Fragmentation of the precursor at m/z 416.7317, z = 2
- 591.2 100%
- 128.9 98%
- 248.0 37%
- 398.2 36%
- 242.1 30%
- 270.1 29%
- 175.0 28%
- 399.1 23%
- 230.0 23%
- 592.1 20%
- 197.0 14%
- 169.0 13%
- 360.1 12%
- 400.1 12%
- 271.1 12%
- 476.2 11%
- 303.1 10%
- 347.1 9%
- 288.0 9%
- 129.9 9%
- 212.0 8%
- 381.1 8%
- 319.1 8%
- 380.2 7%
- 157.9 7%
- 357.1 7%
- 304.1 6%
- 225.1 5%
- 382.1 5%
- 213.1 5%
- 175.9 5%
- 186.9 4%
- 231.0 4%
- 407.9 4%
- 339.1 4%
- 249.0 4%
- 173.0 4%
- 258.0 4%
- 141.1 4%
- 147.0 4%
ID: LKDEATR (very strong, 99%)
PTMs: none
Species: Escherichia coli
Residues the ladder does not order: A5-T6
Labelled peaks: 175.0 y1, 347.1 y3, 476.2 y4, 591.2 y5, 360.1 y6^2, 242.1 b2, 357.1 b3, 157.9 y1-17, 258.0 y2-18, 225.1 b2-17, 339.1 b3-18, 592.1 y5 M+1

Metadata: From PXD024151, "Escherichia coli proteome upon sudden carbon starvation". The sample comes from Escherichia coli. Experimental condition: material: cells. Digestion enzyme: trypsin. The instrument was LTQ Orbitrap Elite, and the fragmentation method was CID. Fragments were measured at unit resolution, so match them within 0.5 m/z.